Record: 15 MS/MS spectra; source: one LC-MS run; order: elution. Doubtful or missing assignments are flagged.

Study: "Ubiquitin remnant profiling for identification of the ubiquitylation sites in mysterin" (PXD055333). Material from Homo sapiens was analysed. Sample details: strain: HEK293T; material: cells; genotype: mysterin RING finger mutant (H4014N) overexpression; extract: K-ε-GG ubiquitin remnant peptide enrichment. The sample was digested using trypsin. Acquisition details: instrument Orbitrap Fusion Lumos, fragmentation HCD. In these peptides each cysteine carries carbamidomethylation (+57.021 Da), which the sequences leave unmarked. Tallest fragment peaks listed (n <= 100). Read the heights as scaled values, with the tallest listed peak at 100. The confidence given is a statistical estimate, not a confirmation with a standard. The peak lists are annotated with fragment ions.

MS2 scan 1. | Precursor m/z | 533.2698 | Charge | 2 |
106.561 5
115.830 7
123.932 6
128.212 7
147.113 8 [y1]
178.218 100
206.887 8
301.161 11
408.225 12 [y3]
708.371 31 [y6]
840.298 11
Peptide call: DK[GG]NSVNFK (confidence 90%)
Molecular formula: C45H72N14O16
Intensity explained: 25%
Backbone bonds with an ion: 3 of 7

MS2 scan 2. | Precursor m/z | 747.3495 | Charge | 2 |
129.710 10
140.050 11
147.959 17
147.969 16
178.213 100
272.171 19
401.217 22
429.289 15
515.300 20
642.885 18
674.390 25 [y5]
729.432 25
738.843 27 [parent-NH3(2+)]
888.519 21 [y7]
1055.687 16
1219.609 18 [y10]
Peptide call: CNTDDTIGDLK[GG]K (confidence 65%); alternatively CNTDDTIGDLKK[GG] (confidence 25%)

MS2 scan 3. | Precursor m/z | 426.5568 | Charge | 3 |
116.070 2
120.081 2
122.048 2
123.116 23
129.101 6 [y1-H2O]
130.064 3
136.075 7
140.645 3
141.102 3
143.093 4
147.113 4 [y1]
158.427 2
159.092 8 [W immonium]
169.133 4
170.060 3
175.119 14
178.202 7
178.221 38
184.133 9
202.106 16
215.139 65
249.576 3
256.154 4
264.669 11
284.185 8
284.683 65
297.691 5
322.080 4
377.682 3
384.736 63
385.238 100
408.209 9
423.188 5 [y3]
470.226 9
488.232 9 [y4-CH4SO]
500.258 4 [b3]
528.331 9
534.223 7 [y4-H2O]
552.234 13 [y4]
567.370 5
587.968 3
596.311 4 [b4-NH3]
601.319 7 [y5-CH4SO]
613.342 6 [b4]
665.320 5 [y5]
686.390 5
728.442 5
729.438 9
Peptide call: WK[GG]ALIEM[Oxidation]EK (confidence 90%)
Molecular formula: C57H92N14O17S
Intensity explained: 13%
Backbone bonds with an ion: 5 of 8

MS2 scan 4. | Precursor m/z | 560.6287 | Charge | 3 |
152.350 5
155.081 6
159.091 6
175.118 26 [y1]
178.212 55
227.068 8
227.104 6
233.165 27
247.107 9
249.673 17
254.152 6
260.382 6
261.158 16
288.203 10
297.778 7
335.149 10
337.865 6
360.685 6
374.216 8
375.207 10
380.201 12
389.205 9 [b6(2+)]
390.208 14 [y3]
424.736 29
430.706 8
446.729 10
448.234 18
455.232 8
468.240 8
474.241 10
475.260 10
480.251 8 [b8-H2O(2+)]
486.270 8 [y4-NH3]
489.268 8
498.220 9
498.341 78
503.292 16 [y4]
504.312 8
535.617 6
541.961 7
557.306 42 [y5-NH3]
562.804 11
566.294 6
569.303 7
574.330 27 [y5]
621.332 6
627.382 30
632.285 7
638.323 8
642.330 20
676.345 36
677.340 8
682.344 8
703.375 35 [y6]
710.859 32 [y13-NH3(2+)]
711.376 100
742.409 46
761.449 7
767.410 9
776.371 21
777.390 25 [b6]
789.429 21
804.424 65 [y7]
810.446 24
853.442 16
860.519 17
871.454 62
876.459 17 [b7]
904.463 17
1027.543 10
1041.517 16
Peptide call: K[GG]SGKDFVTEALQSR (confidence 50%); alternatively KSGK[GG]DFVTEALQSR (confidence 45%)

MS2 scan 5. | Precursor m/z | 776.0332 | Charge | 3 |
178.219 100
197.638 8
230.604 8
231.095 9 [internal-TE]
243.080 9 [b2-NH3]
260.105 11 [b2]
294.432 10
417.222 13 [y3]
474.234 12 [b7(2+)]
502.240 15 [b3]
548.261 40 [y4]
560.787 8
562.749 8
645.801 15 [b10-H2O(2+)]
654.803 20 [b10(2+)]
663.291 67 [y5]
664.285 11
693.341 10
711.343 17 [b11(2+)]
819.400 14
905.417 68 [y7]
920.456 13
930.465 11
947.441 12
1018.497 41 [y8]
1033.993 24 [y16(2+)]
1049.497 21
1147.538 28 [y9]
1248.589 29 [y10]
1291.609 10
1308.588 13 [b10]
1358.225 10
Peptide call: MQK[GG]TDKTMTELEIDMNQR (confidence 75%); alternatively MQKTDK[GG]TMTELEIDMNQR (confidence 25%)

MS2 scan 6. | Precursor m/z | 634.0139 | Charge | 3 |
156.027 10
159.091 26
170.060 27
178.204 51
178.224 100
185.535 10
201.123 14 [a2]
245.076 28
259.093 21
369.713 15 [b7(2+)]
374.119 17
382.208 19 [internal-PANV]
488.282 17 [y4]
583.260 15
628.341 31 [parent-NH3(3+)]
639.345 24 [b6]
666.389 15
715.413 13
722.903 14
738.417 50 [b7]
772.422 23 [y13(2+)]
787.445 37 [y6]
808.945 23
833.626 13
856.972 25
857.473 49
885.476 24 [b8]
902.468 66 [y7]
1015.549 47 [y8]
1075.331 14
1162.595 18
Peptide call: DLKPANVFLDGK[GG]QNVK (confidence 90%)
Molecular formula: C84H138N24O26
Intensity explained: 43%
Backbone bonds with an ion: 7 of 15

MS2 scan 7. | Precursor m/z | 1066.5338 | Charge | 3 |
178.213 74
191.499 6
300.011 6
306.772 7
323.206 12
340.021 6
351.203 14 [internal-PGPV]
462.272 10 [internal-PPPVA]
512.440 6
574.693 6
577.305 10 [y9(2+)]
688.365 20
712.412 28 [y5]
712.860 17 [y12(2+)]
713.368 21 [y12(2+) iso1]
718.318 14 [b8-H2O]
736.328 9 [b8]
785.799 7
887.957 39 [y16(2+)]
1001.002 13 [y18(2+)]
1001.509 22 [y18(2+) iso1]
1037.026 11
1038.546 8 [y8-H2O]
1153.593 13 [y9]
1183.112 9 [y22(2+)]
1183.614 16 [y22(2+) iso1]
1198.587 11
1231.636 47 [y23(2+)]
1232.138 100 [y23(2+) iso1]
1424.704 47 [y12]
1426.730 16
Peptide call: YGGSVGSQPPPVAPEPGPVPSSPSQEPPTK[GG]R (confidence 60%)

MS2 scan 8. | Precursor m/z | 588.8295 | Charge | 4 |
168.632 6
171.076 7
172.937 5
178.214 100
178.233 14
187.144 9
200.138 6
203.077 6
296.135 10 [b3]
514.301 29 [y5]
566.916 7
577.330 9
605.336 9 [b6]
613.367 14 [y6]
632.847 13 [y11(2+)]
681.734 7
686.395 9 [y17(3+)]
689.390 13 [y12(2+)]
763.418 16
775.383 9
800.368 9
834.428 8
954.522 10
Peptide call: ASHPIVQK[GG]LICQHIVPGNVK (confidence 90%)
Molecular formula: C104H174N32O28S
Intensity explained: 30%
Backbone bonds with an ion: 6 of 19

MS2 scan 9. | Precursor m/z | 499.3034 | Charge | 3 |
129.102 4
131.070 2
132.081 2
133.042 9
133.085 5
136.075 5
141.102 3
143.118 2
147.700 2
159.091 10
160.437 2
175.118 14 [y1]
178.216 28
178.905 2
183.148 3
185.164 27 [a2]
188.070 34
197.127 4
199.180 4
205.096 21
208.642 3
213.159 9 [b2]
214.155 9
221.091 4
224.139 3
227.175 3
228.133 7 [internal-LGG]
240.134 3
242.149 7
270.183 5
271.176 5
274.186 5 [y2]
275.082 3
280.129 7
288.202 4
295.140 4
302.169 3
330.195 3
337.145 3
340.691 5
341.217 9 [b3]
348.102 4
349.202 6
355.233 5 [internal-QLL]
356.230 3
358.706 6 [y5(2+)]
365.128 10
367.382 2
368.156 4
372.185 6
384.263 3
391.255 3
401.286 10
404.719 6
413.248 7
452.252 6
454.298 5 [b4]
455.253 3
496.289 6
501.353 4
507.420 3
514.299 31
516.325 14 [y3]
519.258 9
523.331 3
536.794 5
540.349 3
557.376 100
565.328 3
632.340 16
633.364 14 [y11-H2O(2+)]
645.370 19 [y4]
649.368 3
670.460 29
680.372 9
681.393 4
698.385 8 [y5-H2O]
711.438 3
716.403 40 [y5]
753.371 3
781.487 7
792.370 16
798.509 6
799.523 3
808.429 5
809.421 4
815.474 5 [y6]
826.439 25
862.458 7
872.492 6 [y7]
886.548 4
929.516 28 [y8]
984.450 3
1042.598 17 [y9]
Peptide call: LVQLLGGVAEK[GG]VR (confidence 99%)
Molecular formula: C66H118N20O19
Intensity explained: 28%
Backbone bonds with an ion: 11 of 12

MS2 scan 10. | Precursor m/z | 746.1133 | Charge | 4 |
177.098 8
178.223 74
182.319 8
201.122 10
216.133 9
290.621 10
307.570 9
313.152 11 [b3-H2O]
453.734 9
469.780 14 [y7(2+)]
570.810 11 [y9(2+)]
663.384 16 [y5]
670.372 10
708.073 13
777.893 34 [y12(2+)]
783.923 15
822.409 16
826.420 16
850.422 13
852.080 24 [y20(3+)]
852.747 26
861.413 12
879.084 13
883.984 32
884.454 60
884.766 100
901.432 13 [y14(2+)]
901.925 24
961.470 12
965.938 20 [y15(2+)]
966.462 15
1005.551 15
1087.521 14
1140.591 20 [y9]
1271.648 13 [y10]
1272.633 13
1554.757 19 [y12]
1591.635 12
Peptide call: DSKPPGNLK[GG]ECSPWMSDFKVEFLR (confidence 80%); alternatively DSK[GG]PPGNLKECSPWMSDFKVEFLR (confidence 10%)

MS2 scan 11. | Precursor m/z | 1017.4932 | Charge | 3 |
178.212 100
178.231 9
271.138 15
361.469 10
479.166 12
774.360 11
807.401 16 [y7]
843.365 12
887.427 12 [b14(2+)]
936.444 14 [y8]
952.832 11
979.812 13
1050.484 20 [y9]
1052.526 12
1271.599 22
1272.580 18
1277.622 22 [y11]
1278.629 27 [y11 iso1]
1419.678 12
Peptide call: VVCRDPTQDAEFLK[GG]NLNEFLDAEGR (confidence 60%)

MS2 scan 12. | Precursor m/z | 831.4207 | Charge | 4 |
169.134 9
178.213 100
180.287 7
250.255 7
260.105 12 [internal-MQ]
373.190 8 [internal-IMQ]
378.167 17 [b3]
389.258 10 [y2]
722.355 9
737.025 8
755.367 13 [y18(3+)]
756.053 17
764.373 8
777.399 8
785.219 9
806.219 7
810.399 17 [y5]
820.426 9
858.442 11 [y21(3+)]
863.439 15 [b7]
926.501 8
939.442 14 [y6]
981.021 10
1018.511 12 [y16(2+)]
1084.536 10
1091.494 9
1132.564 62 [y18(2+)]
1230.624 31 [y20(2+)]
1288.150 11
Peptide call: VDYIMQLPVPMDAALNKEELLEYEEK[GG]K (confidence 85%)
Molecular formula: C148H236N34O48S2
Intensity explained: 48%
Backbone bonds with an ion: 8 of 26

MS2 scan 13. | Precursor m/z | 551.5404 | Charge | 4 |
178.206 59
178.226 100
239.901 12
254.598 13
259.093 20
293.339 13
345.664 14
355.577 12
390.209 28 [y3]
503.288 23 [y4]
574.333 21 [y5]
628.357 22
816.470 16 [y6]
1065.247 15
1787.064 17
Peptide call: MDKVGDALEEVLSK[GG]ALSQR (confidence 55%)

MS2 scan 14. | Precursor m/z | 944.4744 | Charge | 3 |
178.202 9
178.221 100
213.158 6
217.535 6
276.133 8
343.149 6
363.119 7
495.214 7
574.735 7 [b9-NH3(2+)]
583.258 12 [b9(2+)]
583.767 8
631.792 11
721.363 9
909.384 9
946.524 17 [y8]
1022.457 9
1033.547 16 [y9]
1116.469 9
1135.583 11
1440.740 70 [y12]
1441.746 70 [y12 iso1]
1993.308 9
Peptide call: QK[GG]CSSAFQNLLPFYSPVVEDFIK (confidence 60%)

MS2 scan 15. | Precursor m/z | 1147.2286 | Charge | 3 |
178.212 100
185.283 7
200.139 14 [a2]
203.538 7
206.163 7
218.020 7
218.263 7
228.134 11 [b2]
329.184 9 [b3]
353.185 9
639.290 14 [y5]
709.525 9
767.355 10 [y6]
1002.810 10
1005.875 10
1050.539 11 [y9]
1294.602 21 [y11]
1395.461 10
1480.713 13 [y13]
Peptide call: NITQTLMDTLK[GG]SQELESVDEGLLQFCANK (confidence 90%)
Molecular formula: C145H239N39O53S2
Intensity explained: 36%
Backbone bonds with an ion: 7 of 28